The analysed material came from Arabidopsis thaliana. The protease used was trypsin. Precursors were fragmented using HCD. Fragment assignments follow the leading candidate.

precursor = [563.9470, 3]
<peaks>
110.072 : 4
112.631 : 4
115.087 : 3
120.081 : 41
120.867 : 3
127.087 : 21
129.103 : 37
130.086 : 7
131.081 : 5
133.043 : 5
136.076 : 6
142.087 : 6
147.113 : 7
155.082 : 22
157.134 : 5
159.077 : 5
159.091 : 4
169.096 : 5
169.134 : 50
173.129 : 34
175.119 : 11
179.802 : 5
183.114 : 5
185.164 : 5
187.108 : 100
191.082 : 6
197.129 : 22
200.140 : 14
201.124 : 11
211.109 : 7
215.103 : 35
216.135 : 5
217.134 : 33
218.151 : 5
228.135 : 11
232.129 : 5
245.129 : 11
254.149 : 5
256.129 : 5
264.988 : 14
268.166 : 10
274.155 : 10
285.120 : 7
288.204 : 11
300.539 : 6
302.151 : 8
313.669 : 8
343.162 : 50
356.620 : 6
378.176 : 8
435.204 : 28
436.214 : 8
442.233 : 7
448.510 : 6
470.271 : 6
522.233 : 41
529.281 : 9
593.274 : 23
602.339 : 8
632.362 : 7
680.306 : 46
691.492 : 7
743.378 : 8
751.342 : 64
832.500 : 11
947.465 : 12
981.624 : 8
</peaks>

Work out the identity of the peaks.
120.081: Imm-F | 127.087: int GP-CO | 129.103: y1-H2O | 130.086: y1-NH3 | 131.081: int AS-CO | 133.043: Imm-C(cam) | 147.113: y1 | 155.082: int GP | 159.077: int AS | 169.134: int PV-CO | 187.108: a2 | 197.129: int PV | 200.140: y2-H2O | 201.124: y2-NH3 | 215.103: b2 | 217.134: int PF-CO | 218.151: y2 | 228.135: int VQ | 245.129: int PF | 254.149: int VGP | 268.166: int PVA | 302.151: int GPF | 343.162: b3 | 435.204: y4 | 442.233: b4 | 522.233: y5 | 593.274: y6 | 680.306: y7 | 743.378: b7 | 751.342: y8 | 947.465: y10

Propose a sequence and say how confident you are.
DVQVGPFPVASASGC[Carbamidomethyl]AK
Conf.: near certain

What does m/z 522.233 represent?
m/z 522.233 represents y5, namely the last 5 residues (SGCAK), charge 1+.